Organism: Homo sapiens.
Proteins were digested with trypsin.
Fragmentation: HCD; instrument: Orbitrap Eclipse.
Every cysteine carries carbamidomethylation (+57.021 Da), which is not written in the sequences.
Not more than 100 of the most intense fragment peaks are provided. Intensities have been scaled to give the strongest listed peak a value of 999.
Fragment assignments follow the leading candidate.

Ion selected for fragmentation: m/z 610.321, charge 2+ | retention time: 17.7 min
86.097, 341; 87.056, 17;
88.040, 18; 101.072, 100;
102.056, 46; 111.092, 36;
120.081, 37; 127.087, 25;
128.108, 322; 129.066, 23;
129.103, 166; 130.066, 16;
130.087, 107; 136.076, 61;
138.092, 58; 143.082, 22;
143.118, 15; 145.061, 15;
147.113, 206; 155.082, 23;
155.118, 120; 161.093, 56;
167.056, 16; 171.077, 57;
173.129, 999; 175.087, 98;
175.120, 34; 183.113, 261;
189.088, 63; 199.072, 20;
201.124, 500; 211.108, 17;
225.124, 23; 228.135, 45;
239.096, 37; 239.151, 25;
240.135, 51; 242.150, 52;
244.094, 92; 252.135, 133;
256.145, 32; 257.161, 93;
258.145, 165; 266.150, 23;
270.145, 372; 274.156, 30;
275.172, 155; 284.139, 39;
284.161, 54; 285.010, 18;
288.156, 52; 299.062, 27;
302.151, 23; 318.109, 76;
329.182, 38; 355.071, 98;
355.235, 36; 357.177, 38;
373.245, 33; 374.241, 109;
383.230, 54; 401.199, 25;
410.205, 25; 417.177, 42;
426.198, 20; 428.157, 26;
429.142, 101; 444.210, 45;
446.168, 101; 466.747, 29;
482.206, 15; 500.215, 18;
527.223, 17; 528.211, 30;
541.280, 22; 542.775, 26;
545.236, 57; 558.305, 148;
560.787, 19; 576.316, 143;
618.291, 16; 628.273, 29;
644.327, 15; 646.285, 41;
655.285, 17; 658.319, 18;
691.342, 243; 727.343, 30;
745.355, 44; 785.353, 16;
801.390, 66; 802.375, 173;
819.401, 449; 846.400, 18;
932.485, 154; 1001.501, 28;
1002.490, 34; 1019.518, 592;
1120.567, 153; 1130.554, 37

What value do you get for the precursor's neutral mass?
1218.627 Da; that is (m/z − 1.00728) times 2.

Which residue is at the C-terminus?
The residue is lysine (K).

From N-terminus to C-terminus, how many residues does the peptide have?
Peptide length = 10 residues.

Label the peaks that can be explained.
m/z 147.113: y1 +K
m/z 275.172: y2 +Q
m/z 374.241: y3 +V
m/z 576.316: y4 +W(+15.99)
m/z 691.342: y5 +D
m/z 819.401: y6 +Q
m/z 410.205: y6++
m/z 932.485: y7 +I
m/z 466.747: y7++
m/z 1019.518: y8 +S
m/z 1120.567: y9 +T
m/z 560.787: y9++
m/z 201.124: b2 +VT
m/z 288.156: b3 +S
m/z 644.327: b6 +IQD
m/z 846.400: b7 +W(+15.99)
m/z 129.103: y1-H2O
m/z 130.087: y1-NH3
m/z 257.161: y2-H2O
m/z 258.145: y2-NH3
m/z 558.305: y4-H2O
m/z 801.390: y6-H2O
m/z 802.375: y6-NH3
m/z 401.199: y6-H2O++
m/z 1001.501: y8-H2O
m/z 1002.490: y8-NH3
m/z 183.113: b2-H2O
m/z 270.145: b3-H2O
m/z 383.230: b4-H2O
m/z 173.129: a2
m/z 161.093: int TS-CO
m/z 171.077: int TS-H2O
m/z 189.088: int TS
m/z 228.135: int VQ
m/z 242.150: int IQ
m/z 244.094: int QD
m/z 274.156: int W(+15.99)V-CO
m/z 302.151: int W(+15.99)V
m/z 318.109: int DW(+15.99)
m/z 329.182: int SIQ
m/z 357.177: int IQD
m/z 417.177: int DW(+15.99)V
m/z 444.210: int SIQD
m/z 446.168: int QDW(+15.99)
m/z 545.236: int QDW(+15.99)V
m/z 86.097: imm. L/I
m/z 88.040: imm. D
m/z 101.072: imm. Q

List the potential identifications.
VTSIQDW(+15.99)VQK, probability 90%